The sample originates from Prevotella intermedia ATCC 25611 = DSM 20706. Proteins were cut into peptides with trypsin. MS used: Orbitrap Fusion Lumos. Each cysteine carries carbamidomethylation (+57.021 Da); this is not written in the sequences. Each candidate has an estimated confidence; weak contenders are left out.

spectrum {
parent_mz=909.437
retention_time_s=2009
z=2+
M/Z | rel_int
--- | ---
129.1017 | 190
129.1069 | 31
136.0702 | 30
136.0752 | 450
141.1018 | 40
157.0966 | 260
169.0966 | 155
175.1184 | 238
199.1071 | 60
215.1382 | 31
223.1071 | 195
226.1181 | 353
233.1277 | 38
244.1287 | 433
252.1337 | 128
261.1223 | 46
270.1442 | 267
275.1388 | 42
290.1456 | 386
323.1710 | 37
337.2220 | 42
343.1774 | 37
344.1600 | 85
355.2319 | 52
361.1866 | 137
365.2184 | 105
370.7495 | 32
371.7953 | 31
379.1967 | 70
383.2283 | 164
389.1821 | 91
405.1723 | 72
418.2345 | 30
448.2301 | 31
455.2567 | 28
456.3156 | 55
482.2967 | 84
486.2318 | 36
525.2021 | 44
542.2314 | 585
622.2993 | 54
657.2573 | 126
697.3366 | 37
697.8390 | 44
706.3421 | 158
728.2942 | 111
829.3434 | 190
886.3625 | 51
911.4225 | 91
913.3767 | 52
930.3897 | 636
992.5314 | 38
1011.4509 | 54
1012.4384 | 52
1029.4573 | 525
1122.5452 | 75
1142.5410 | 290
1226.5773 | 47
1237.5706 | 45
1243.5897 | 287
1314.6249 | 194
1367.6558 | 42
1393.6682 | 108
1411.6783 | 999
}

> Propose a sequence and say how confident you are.
GVSYPATLVTTADHDDR
Assignment confidence: 0.99

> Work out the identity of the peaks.
175.1184 y1
290.1456 y2
405.1723 y3
542.2314 y4
657.2573 y5
728.2942 y6
829.3434 y7
930.3897 y8
1029.4573 y9
1142.5410 y10
1243.5897 y11
622.2993 y11^2
1314.6249 y12
1411.6783 y13
706.3421 y13^2
157.0966 b2
244.1287 b3
525.2021 y4-NH3
1011.4509 y9-H2O
1012.4384 y9-NH3
1393.6682 y13-H2O
697.3366 y13-H2O^2
226.1181 b3-H2O
389.1821 b4-H2O
486.2318 b5-H2O
129.1017 a2
141.1018 int PA-CO
169.0966 int PA
215.1382 int TL
233.1277 int YP-CO
252.1337 int PAT-H2O
261.1223 int YP
270.1442 int PAT
383.2283 int PATL
482.2967 int PATLV
136.0752 imm. Y
697.8390 y13-H2O^2 13C